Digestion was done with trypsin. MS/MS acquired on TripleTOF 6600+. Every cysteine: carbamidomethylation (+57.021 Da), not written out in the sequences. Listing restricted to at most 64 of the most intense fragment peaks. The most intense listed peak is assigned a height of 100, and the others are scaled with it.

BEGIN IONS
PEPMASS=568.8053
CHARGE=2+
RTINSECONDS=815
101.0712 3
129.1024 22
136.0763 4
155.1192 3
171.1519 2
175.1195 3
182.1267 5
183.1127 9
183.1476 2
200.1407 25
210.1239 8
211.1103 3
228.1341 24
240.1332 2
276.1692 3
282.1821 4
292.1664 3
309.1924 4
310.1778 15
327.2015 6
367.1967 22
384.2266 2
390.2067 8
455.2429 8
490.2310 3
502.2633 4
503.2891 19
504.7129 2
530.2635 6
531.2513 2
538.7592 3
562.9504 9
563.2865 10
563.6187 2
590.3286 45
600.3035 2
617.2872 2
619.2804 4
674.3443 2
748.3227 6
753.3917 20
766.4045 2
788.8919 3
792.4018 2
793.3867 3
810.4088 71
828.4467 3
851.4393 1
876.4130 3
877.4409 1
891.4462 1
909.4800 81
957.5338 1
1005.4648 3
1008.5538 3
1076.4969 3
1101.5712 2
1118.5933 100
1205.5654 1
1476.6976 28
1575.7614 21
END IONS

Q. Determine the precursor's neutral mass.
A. 1135.596 Da, the result of (m/z minus 1.00728) times 2.

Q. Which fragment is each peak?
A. {"175.12": "y1", "276.17": "y2", "390.21": "y3", "503.29": "y4", "590.33": "y5", "753.39": "y6", "810.41": "y7", "909.48": "y8", "455.24": "y8 2+", "1008.55": "y9", "228.13": "b2", "327.20": "b3", "384.23": "b4", "792.40": "y7-H2O", "793.39": "y7-NH3", "210.12": "b2-H2O", "211.11": "b2-NH3", "309.19": "b3-H2O", "310.18": "b3-NH3", "367.20": "b4-NH3", "530.26": "b5-NH3", "617.29": "b6-NH3", "101.07": "a1", "200.14": "a2", "136.08": "imm(Y)"}

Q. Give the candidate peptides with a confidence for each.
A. QVVGYSINTR
Confidence: 99%

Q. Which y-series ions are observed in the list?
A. y1, y2, y3, y4, y5, y6, y7, y8 and y9.

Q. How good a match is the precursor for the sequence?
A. The mass error is -2.2 ppm, as the calculated m/z is 568.8066.

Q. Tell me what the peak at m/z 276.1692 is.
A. Identity of m/z 276.1692: y2 - the last 2 residues (TR), charge 1+.